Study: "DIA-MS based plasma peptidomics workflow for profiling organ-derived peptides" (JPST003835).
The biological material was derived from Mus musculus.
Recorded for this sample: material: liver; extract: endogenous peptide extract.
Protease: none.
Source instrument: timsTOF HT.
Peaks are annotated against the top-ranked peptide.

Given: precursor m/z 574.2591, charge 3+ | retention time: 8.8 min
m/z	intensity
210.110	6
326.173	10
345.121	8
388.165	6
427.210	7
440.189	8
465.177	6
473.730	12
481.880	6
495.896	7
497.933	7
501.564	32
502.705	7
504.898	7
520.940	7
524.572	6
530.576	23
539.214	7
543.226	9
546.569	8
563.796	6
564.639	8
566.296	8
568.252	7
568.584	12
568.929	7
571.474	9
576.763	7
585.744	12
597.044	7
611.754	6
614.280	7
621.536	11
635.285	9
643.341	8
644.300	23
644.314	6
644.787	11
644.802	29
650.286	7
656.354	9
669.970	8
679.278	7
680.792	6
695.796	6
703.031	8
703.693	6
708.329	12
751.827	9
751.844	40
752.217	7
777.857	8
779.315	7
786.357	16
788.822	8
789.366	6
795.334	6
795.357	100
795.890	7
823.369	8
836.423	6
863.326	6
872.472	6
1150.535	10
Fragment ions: y10 = 1150.54, y11^2+ +H = 644.30, y13^2+ +GA = 708.33, y14^2+ +S = 751.84, y14^3+ = 501.56, y15^2+ +S = 795.36, y15^3+ = 530.58, y8-H2O^2+ = 473.73, y15-H2O^2+ = 786.36, b4-H2O = 345.12, b15-NH3^2+ = 779.32, precursor-H2O^3+ = 568.25, precursor-NH3^3+ = 568.58, y11^2+ isotope = 644.80
Peptide call: MSSGAHGEEGSARMWK
P(correct): 90%
Modified residues: none
Elemental formula: C70H109N23O24S2
Theoretical neutral mass: 1719.7457 Da
Precursor mass error: +5.7 ppm
Explained intensity: 47%
Backbone bonds with an ion: 5 of 15
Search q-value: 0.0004